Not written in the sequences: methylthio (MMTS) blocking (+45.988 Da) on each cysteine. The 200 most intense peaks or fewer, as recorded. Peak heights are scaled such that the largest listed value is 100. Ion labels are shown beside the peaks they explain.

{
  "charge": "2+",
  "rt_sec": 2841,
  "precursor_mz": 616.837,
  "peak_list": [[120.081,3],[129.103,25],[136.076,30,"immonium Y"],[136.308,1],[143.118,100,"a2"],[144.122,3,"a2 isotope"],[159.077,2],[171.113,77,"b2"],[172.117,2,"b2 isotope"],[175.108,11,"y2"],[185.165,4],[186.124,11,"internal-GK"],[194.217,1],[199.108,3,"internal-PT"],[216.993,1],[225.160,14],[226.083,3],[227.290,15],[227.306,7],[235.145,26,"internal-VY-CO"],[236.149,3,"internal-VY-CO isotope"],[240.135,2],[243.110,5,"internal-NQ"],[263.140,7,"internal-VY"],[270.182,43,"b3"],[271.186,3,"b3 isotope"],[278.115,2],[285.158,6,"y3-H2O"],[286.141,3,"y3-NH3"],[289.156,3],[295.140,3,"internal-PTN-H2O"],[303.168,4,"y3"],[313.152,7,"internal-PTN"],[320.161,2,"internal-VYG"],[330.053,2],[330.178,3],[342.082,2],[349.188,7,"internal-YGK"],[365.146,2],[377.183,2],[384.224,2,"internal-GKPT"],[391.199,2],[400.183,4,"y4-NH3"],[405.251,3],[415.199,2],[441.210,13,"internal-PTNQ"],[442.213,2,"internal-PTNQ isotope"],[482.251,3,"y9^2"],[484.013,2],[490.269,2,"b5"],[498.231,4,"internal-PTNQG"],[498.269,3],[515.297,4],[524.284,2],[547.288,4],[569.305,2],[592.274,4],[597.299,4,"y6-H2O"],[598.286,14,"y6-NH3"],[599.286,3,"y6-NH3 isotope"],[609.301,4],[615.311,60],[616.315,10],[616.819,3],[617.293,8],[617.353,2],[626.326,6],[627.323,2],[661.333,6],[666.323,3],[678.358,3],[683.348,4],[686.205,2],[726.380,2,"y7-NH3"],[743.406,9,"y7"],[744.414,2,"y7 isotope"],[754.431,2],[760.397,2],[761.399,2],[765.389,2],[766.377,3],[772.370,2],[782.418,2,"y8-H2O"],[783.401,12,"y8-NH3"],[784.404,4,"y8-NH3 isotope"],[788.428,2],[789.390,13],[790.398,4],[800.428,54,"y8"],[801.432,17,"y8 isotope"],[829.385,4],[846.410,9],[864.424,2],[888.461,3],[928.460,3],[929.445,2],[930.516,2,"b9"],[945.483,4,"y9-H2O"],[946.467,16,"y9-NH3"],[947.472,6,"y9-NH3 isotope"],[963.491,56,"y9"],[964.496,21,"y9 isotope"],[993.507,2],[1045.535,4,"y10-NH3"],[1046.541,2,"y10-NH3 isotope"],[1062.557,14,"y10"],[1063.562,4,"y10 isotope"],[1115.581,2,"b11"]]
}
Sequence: GIVYGKPTNQGV [99%]
Molecular formula: C55H89N15O17
Bond coverage: 7 of 11
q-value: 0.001
Peptide ends: one end was not made by the enzyme
Order not shown by the fragments: G1-I2, K6-N9

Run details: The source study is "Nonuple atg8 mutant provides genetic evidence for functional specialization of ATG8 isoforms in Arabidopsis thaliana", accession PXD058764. Sample from Arabidopsis thaliana. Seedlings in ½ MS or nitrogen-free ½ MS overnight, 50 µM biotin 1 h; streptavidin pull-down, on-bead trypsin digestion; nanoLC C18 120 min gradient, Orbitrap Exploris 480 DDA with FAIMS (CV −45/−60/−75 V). Recorded for this sample: strain: Col-0; material: seedlings, 7-day-old; extract: streptavidin pull-down of biotinylated proteins, on-bead trypsin digest. The protease used was trypsin. Fragmentation by HCD; spectra measured on Orbitrap Exploris 480.